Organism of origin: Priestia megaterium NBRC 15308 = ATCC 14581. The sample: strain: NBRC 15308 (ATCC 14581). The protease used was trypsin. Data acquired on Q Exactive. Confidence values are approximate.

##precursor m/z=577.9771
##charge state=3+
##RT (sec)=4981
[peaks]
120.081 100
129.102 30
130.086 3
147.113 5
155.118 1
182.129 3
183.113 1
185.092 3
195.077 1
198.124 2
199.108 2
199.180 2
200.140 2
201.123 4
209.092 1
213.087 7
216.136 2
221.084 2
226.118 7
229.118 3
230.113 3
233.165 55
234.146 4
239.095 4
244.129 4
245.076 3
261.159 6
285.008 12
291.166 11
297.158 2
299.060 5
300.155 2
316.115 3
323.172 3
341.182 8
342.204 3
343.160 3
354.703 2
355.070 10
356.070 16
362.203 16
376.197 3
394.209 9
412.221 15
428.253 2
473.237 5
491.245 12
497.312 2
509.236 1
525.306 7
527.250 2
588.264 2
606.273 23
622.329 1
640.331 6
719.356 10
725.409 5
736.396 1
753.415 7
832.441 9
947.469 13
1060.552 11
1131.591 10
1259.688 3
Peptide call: FLPDKAIDLIDEAGSK (0.80); or FLPDKAIDLLDEAGSK (0.15)
Observed mass: 1730.909 Da
Fragment ions (top candidate): [(120.081, "imm(F)"), (129.102, "y1-H2O"), (130.086, "y1-NH3"), (147.113, "y1"), (185.092, "int PD-CO"), (200.140, "int KA"), (201.123, "int ID-CO"), (213.087, "int PD"), (216.136, "y2-H2O"), (229.118, "int ID"), (233.165, "a2"), (234.146, "y2"), (244.129, "int DK"), (245.076, "int DE"), (261.159, "b2"), (291.166, "y3"), (300.155, "int AID"), (316.115, "int DEA"), (341.182, "int PDK"), (342.204, "int IDL"), (362.203, "y4"), (412.221, "int PDKA"), (428.253, "int DKAI"), (473.237, "b4"), (491.245, "y5"), (525.306, "int PDKAI"), (588.264, "y6-H2O"), (606.273, "y6"), (640.331, "int PDKAID"), (719.356, "y7"), (832.441, "y8"), (947.469, "y9"), (1060.552, "y10"), (1131.591, "y11"), (1259.688, "y12")]